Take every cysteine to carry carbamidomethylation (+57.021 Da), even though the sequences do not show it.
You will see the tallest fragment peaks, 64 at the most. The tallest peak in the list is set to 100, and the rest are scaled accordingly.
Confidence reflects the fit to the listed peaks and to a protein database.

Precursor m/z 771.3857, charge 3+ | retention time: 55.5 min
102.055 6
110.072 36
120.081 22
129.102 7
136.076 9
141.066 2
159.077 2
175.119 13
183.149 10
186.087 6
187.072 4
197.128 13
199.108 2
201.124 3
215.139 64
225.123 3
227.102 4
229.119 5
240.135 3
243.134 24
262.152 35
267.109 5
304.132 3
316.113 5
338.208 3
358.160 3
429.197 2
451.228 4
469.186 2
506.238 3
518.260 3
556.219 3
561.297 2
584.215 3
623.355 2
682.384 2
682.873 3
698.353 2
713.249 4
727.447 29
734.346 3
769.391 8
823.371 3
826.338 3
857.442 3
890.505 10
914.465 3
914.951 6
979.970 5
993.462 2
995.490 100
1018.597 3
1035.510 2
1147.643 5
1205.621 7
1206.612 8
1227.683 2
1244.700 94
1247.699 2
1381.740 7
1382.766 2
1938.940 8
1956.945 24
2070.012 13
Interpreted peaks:
175.119	y1
262.152	y2
561.297	y5
698.353	y6
769.391	y7
995.490	y9
1205.621	y11
229.119	b2
823.371	b8
993.462	b10
201.124	a2
304.132	GM[Oxidation]V internal
506.238	PEAHA internal
102.055	imm. E
110.072	imm. H
120.081	imm. F
Candidate sequences:
* LDFGSGM[Oxidation]VVANPIPEAHAIDSR (probable)
Elemental formula: C100H158N28O33S | Calculated monoisotopic mass: 2311.1267 Da | Precursor mass error: +3.7 ppm | Share of listed intensity explained: 37% | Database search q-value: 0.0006 | Source protein: Pseudouridine-5'-phosphate glycosidase (yeiN, A0A0B7GQT0) | Neutral mass: 2311.135 Da
Probable co-eluting peptide: ELLEDAMEHPEKYPQLTIR/3 at m/z 771.39, with b2 243.134, y6 727.447, y7 890.505, y8 1018.597, y9 1147.643, y10 1244.700, y16 1956.945

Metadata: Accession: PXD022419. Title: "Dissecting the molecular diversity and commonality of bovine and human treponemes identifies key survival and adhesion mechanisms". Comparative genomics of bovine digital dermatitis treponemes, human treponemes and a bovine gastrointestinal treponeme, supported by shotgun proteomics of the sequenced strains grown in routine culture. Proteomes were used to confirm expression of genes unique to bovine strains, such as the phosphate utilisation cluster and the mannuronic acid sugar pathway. Sample details: material: cell pellet. Proteolysis: trypsin. These spectra were measured on Q Exactive.